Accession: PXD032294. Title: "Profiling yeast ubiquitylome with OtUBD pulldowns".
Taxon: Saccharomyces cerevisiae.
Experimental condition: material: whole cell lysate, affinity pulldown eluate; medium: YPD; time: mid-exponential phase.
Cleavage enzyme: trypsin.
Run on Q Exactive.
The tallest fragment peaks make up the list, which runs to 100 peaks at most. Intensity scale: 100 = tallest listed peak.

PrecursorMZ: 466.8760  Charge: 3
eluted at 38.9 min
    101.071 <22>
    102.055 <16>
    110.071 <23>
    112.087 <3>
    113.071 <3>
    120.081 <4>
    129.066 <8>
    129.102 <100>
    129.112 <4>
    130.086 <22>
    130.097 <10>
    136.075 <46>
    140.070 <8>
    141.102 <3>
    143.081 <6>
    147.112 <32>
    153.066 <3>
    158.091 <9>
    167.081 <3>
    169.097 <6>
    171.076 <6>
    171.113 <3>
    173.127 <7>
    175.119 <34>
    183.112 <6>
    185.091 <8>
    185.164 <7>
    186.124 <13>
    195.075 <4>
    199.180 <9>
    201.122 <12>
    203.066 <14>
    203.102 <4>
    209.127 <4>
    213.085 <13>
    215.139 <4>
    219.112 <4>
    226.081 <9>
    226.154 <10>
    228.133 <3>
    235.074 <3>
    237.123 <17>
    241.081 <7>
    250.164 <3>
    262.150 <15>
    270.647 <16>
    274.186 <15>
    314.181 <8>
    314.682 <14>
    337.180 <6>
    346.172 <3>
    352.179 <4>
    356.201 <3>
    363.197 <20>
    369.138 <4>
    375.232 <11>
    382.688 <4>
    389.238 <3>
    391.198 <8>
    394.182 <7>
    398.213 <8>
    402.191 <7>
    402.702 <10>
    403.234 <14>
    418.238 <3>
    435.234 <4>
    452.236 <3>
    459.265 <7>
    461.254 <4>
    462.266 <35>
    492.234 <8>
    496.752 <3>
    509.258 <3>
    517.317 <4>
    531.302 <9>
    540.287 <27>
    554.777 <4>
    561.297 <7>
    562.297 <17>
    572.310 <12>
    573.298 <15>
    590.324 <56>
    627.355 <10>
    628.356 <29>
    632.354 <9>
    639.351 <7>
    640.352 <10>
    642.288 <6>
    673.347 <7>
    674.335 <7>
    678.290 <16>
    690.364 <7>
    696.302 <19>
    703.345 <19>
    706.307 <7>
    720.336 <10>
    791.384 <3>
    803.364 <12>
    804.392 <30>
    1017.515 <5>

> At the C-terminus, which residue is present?
Arginine, i.e. R.

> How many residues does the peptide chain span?
Residues: 11.

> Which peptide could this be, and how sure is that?
#1 M(+15.99)SM(+15.99)NVTYHEVR | near certain

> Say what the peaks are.
102.06 E immonium
110.07 H immonium
112.09 R-17 immonium
129.11 R immonium
136.08 Y immonium
158.09 y1-17
171.08 b2-64
175.12 y1
235.07 b2
270.65 y4(2+)
274.19 y2
352.18 y5(2+)
402.70 y6(2+)
452.24 y7(2+)
509.26 y8(2+)
540.29 y4
703.35 y5
804.39 y6
1017.52 y8

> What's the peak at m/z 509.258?
Ion y8(2+) is the peak at m/z 509.258: the last 8 residues (NVTYHEVR), charge 2+.

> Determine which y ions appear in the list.
y1, y2, y4, y5, y6, y7 and y8.

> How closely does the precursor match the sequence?
Theory gives m/z 466.8762; the error is then -0.4 ppm.

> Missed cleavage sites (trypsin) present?
None were missed.